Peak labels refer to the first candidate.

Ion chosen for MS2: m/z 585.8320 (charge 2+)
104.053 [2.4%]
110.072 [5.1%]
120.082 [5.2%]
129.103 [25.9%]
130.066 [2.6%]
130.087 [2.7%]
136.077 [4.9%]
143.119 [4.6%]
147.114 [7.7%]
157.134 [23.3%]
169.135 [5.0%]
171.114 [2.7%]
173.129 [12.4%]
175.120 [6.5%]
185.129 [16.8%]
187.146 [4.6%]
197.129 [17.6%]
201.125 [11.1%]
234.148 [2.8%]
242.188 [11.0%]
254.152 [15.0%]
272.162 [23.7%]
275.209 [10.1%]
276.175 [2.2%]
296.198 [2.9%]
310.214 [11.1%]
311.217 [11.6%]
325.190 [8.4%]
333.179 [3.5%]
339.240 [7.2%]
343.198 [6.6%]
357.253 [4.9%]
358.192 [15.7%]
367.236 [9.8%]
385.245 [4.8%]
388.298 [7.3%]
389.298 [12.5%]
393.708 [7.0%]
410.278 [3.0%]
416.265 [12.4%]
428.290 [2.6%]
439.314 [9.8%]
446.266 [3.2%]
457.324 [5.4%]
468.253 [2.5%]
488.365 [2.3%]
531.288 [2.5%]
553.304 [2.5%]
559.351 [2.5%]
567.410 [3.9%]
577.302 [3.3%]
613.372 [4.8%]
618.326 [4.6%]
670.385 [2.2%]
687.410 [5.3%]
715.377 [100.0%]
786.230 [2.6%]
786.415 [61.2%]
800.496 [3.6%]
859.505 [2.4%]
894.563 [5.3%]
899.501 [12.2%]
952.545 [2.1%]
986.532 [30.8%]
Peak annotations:
int. GL-CO 143.119
a2 157.134
int. GL 171.114
int. LS-CO 173.129
y1 175.120
b2 185.129
int. LS 201.125
b3-H2O 254.152
b3 272.162
a4 357.253
y7(2+) 358.192
b4-H2O 367.236
b4 385.245
y8(2+) 393.708
y4 416.265
y5 531.288
y6 618.326
y7 715.377
y8 786.415
y9 899.501
y10 986.532
Proposed peptides:
  ALSIAPSDAGLR	confident, 99%
Chemical formula: C50H87N15O17 | Monoisotopic mass: 1169.6404 Da | Precursor error: +7.7 ppm | Intensity explained: 60% | Cleavages seen: 8 of 11 | Protein match: Histidine kinase (C3Y92_18395, A0A4P6I4Z7) | Measured neutral mass: 1169.649 Da | Residues the ladder does not order: A1-L2, A9-L11

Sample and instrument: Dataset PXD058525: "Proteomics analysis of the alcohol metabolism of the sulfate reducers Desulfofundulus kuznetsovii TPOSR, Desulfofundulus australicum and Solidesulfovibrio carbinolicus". The sample: material: cells; genotype: wild type; treatment: electron donor: methanol; dose: 20 mM; medium: sulfate basal medium with cobalt and vitamin B12; time: mid-exponential phase. Enzyme: trypsin. Spectra were acquired by HCD fragmentation; the instrument was Orbitrap Exploris 480.